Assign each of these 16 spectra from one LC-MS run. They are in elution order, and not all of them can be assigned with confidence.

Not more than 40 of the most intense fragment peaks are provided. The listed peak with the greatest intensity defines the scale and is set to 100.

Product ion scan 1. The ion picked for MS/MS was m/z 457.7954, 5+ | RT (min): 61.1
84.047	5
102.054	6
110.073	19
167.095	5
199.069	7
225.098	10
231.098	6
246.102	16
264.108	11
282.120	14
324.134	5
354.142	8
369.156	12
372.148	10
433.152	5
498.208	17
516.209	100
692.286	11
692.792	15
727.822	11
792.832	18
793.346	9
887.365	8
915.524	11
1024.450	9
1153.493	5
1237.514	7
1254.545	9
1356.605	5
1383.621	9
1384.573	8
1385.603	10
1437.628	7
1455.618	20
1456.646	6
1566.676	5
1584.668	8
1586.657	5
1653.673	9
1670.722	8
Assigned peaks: y3 +HSE (372.148), y5 +GS (516.209), b2 +TE (231.098), b7 (887.365), b8 +H (1024.450), b10 +TE (1254.545), b11^2 +E (692.286), y3-H2O (354.142), GSH-H2O internal (264.108), GSH internal (282.120), GSHS internal (369.156), imm E (102.054), imm H (110.073), b11^2 13C (692.792)
Top hit: TEHTHSH(cam)HTEEAESVGSHSE (confidence 10%); alternatively TEH(cam)THSHHTEEAESVGSHSE (confidence 10%); alternatively TEHTH(cam)SHHTEEAESVGSHSE (confidence 10%); alternatively TEHTHSHH(cam)TEEAESVGSHSE (confidence 5%); alternatively other (confidence 65%)

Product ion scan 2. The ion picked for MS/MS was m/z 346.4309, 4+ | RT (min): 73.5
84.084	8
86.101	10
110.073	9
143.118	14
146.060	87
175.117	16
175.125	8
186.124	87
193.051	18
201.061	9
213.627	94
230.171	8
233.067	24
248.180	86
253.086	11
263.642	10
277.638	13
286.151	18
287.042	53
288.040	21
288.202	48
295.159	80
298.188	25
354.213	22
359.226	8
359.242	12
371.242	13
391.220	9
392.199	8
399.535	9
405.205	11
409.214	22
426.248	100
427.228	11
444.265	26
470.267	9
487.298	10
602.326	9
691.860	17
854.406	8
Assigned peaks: y1 +R (175.117), y2 +I (288.202), y3 +A (359.242), y4 +Q (487.298), y5 +D (602.326), y7 +DH (854.406), y4-NH3 (470.267), a1 (143.118), imm H (110.073)
Top hit: (cam)-IKETDHDQAIR (confidence 30%); alternatively other (confidence 70%)

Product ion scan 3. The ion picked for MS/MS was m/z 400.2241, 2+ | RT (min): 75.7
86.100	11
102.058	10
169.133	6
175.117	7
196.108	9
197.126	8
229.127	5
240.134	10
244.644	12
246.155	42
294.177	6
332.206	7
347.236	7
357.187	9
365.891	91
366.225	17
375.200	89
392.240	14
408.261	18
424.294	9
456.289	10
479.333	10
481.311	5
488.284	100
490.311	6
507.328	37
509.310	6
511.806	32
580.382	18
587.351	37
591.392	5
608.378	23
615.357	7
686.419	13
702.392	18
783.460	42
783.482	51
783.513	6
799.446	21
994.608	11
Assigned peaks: y1 +R (175.117), y2 +A (246.155), y6 (615.357), y7 +S (702.392), y2-NH3 (229.127), precursor (799.446)
Top hit: PSAINAAR (confidence 65%); alternatively other (confidence 35%)

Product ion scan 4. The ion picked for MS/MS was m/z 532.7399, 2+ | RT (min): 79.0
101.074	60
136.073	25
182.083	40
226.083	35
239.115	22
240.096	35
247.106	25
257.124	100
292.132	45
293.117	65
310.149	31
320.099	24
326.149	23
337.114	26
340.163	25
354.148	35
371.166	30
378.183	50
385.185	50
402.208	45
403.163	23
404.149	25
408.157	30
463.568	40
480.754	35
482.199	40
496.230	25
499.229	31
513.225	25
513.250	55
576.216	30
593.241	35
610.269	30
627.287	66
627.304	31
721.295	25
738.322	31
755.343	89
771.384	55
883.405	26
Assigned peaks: y1 +Y (182.083), b2 +(cam)-AQ (257.124), b3 +Q (385.185), b4 +Q (513.250), b5 +N (627.287), b6 +Q (755.343), b7 +Q (883.405), y2-H2O (292.132), y2-NH3 (293.117), b2-H2O (239.115), b2-NH3 (240.096), b5-NH3 (610.269), b6-NH3 (738.322), QQQN internal (499.229)
Top hit: (cam)-AQQQNQQY (confidence 60%); alternatively other (confidence 40%)

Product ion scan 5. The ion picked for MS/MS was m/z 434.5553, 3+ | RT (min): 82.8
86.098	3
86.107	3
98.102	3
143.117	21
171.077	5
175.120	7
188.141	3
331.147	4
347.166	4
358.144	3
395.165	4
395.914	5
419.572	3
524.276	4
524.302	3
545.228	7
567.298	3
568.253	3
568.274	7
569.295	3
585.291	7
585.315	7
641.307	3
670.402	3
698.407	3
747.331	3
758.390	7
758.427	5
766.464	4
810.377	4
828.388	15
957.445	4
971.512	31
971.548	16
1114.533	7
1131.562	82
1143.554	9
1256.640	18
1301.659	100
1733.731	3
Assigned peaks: y1 +R (175.120), y4 +SVY (524.276), y6 +PH (758.390), y8 +GR (971.512), y9 +C(cam) (1131.562), b2 +(cam)-IC(cam) (331.147), b5 +GRP (641.307), y9-NH3 (1114.533), a1 (143.117), imm L/I (86.098)
Top hit: (cam)-IC(cam)GRPHSVYR (confidence 85%); alternatively other (confidence 15%)
Modifications: carbamidomethylation on the N-terminus and carbamidomethylation on C2
Molecular formula: C55H88N20O15S
Monoisotopic mass: 1300.6459 Da
Explained intensity: 40%
Cleavages seen: 6 of 9
Order not fixed by the main ion series: G3-R4, S7-Y9

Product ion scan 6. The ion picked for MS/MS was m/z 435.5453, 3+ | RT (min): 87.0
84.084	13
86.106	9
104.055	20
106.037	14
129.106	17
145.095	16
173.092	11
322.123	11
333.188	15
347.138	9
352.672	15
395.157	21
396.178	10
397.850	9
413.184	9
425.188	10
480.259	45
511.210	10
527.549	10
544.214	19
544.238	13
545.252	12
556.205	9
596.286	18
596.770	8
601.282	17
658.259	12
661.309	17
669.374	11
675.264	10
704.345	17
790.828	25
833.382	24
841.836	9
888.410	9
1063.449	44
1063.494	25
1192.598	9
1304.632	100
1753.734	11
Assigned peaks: y3 +ASR (333.188), y4 +F (480.259), y6 +SH (704.345), y6^2 (352.672), y9 +DED (1063.449), y10^3 +K (397.850), b5 (601.282), b7^2 +SH (413.184)
Top hit: LKDEDSHFASR (confidence 75%); alternatively other (confidence 25%)

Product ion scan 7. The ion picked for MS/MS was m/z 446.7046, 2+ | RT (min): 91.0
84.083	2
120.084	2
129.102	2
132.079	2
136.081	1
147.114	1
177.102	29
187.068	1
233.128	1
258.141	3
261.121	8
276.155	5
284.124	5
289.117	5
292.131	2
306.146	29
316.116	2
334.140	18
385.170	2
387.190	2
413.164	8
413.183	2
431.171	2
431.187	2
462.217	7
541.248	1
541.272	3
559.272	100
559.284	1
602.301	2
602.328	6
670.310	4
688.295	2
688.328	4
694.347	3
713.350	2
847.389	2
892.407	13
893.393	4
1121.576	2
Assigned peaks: y1 +K (147.114), y2 +E (276.155), y4 +GE (462.217), y5 +P (559.272), y6 +E (688.328), b2 +(cam)-FE (334.140), b3 +P (431.187), y1-H2O (129.102), y2-H2O (258.141), y3-H2O (387.190), y5-H2O (541.272), y6-H2O (670.310), b3-H2O (413.183), a1 (177.102), a2 (306.146), precursor (892.407), EPG internal (284.124), GEE internal (316.116), EPGE internal (413.164)
Top hit: (cam)-FEPGEEK (confidence 85%); alternatively other (confidence 15%)
Modifications: carbamidomethylation on the N-terminus
Molecular formula: C39H57N9O15
Monoisotopic mass: 891.3974 Da
Explained intensity: 82%
Cleavages seen: 5 of 6
Order not fixed by the main ion series: G4-E5

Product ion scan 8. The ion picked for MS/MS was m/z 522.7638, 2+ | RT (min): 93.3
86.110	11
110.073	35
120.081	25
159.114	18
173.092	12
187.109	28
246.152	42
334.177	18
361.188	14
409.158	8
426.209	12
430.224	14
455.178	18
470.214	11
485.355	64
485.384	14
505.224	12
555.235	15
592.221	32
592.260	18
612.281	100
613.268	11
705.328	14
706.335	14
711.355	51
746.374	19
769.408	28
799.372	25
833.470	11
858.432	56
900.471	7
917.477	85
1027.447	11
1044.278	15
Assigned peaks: y2 +AR (246.152), y3 +D (361.188), y5 +GH(cam) (612.281), y6 +V (711.355), y7 +F (858.432), b2 +SV (187.109), b3 +F (334.177), b7 (799.372), a2 (159.114), imm H (110.073), imm F (120.081)
Top hit: SVFVGH(cam)DAR (confidence 70%); alternatively other (confidence 30%)

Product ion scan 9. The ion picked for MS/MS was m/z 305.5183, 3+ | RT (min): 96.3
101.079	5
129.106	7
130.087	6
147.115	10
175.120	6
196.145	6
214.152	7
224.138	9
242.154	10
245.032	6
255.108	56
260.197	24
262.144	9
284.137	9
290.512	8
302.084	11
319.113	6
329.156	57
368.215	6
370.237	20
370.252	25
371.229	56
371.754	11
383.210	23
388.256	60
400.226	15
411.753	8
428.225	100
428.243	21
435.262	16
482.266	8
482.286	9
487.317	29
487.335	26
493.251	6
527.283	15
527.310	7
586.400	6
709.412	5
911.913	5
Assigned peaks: y1 +K (147.115), y2 +I (260.197), y3 +Q (388.256), y4 +V (487.317), y5 +V (586.400), y6^2 +R (371.754), b2 +(cam)-DR (329.156), b3 +V (428.225), b4 +V (527.283), y1-NH3 (130.087), y3-NH3 (371.229), a3 (400.226)
Top hit: (cam)-DRVVQIK (confidence 80%); alternatively D(cam)RVVQIK (confidence 5%)

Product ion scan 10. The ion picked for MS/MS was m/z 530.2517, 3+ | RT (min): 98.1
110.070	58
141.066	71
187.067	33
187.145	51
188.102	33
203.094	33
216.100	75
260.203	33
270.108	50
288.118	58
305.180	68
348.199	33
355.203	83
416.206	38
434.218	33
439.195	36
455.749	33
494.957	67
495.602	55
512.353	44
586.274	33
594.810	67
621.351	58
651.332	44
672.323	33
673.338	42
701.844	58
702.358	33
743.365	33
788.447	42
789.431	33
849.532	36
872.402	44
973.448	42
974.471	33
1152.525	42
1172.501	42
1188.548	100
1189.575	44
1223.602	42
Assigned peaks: y2 +TK(cam) (305.180), y3 +E (434.218), y5 +TH (672.323), y6 +A (743.365), y7 +E (872.402), y8 +T (973.448), y10 +NT (1188.548), y11^2 +I (651.332), y12^2 +T (701.844), b2 +AD (187.067), b3 +T (288.118), y3-H2O (416.206), y10-NH3^2 (586.274), b3-H2O (270.108), imm H (110.070)
Top hit: ADTINTTEATHETK(cam) (confidence 70%); alternatively other (confidence 30%)

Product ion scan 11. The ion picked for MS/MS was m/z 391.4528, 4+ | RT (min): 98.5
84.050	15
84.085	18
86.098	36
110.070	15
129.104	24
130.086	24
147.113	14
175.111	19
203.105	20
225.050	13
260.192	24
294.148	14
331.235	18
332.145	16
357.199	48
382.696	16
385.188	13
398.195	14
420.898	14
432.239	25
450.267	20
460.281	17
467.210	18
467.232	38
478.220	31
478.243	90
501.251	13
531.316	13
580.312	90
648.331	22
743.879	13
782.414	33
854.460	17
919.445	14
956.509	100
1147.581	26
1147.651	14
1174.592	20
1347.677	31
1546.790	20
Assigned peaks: y1 +K (147.113), y2 +L (260.192), y3 +A (331.235), y4 +E (460.281), y1-H2O (129.104), y1-NH3 (130.086), imm L/I (86.098), imm H (110.070)
Top hit: (cam)-NTSIVHHQEEALK (confidence 40%); alternatively NTSIVHH(cam)QEEALK (confidence 15%); alternatively NTSIVH(cam)HQEEALK (confidence 15%); alternatively other (confidence 30%)

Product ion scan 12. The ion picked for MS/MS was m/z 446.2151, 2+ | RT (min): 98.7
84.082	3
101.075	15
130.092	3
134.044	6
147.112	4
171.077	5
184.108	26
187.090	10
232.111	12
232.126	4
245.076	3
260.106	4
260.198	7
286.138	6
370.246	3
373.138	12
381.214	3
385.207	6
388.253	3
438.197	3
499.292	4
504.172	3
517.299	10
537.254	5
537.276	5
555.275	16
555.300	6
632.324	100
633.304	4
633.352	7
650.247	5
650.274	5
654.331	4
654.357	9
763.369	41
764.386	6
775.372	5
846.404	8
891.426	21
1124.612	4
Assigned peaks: y1 +K (147.112), y2 +L (260.198), y3 +Q (388.253), y4 +E (517.299), y5 +D (632.324), y6 +M (763.369), b2 +(cam)-AM (260.106), b4 +DE (504.172), y3-H2O (370.246), y4-H2O (499.292), a2 (232.111), precursor (891.426), DE internal (245.076), DEQ internal (373.138)
Top hit: (cam)-AMDEQLK (confidence 55%); alternatively (cam)-AMDEQIK (confidence 30%); alternatively other (confidence 15%)

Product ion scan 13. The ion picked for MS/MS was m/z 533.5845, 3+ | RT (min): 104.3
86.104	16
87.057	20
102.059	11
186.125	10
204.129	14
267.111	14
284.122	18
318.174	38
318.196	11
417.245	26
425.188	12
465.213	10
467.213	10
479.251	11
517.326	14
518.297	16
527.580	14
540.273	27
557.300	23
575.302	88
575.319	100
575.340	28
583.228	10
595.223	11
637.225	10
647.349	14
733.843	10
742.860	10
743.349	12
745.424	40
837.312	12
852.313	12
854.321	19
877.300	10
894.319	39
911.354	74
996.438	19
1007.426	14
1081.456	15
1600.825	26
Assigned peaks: nothing assigned
Top hit: no confident match

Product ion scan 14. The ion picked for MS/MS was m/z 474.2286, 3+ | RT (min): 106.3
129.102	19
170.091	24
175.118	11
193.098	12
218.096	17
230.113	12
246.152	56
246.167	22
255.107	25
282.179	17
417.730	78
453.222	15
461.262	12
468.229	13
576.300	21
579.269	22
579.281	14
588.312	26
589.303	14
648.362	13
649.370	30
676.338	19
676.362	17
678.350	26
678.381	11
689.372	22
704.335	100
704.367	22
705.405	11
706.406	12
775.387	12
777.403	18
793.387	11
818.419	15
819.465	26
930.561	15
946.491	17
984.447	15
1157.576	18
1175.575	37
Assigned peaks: y4 (461.262), y5 +D (576.300), y6 +L (689.372), y7 +E (818.419), y8 +Q (946.491), y10 +TQ (1175.575), y1-H2O (129.102), y10-H2O (1157.576), y10-H2O^2 (579.281), a2 (218.096), precursor-H2O^3 (468.229)
Top hit: (cam)-GMTQQELDDAKK (confidence 30%); alternatively GM(cam)TQQELDDAKK (confidence 5%); alternatively other (confidence 65%)

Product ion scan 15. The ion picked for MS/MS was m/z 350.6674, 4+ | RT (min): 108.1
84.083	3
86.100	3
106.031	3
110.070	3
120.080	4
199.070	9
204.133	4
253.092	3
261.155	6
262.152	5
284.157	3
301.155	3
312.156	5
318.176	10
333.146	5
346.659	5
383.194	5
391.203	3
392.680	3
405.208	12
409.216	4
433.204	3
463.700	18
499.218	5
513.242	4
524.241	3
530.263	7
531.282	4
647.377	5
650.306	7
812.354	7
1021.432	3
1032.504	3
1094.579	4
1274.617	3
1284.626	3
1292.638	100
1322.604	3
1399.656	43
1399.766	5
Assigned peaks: y2 +SR (262.152), y3 +F (409.216), y4 +D (524.241), y10 (1284.626), y3-H2O (391.203), precursor (1399.656), imm H (110.070), imm F (120.080)
Top hit: DGHFKPH(cam)DFSR (confidence 15%); alternatively (cam)-DGHFKPHDFSR (confidence 10%); alternatively DGH(cam)FKPHDFSR (confidence 10%); alternatively other (confidence 65%)

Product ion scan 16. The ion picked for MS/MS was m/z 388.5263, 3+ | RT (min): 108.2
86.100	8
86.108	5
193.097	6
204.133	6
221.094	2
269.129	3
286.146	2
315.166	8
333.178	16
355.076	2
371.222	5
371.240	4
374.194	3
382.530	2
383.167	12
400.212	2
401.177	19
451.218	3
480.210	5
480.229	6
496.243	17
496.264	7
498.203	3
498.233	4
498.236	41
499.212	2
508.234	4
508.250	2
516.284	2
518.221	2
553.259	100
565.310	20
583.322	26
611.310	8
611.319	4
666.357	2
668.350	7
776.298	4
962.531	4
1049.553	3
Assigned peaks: y1 +K(cam) (204.133), y2 +E (333.178), y3 +Y (496.243), y4 +G (553.259), y5 +I (666.357), b2 +ER (286.146), b3 +D (401.177), b4 +P (498.233), b5 +I (611.319), y2-H2O (315.166), b2-NH3 (269.129), b3-H2O (383.167), b4-H2O (480.229), a5 (583.322), precursor-H2O^3 (382.530), GY-CO internal (193.097), GY internal (221.094)
Top hit: ERDPIGYEK(cam) (confidence 70%); alternatively other (confidence 30%)

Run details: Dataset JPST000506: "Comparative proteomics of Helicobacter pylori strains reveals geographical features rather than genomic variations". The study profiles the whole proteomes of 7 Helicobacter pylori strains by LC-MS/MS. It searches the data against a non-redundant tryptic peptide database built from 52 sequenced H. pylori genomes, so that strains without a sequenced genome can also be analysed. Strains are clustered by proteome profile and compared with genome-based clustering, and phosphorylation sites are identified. Recorded for this sample: organism: Helicobacter pylori. Digest: trypsin.